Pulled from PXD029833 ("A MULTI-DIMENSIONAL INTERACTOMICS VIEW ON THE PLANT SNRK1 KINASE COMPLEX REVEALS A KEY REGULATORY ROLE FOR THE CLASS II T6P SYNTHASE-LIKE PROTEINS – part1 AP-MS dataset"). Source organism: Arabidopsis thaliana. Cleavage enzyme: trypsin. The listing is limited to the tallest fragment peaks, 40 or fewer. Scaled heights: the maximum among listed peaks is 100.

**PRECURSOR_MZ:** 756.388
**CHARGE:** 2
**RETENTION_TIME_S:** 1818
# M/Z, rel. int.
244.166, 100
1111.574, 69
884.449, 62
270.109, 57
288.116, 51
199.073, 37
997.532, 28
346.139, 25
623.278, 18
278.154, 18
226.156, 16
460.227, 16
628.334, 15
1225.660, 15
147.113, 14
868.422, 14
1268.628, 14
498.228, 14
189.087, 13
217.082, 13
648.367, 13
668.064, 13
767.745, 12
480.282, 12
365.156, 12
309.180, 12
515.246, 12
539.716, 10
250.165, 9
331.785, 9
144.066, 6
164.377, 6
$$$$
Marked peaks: y_1 at 147.113, a_2 at 189.087, b_2-H2O at 199.073, b_2 at 217.082, y_2-H2O at 226.156, y_2 at 244.166, b_3-H2O at 270.109, b_3 at 288.116, b_5 at 515.246, b_6 at 628.334, y_8 at 884.449, y_9 at 997.532, y_10 at 1111.574
Proposed sequence: DTALNISTHDSIPK
Certainty: high, 99%
PTMs: none
Molecular formula: C64H106N18O24
Share of listed intensity explained: 66%
Bond coverage: 7 of 13
Measured neutral mass: 1510.761 Da
Residues whose order the peaks leave open: D1-T2, S7-I12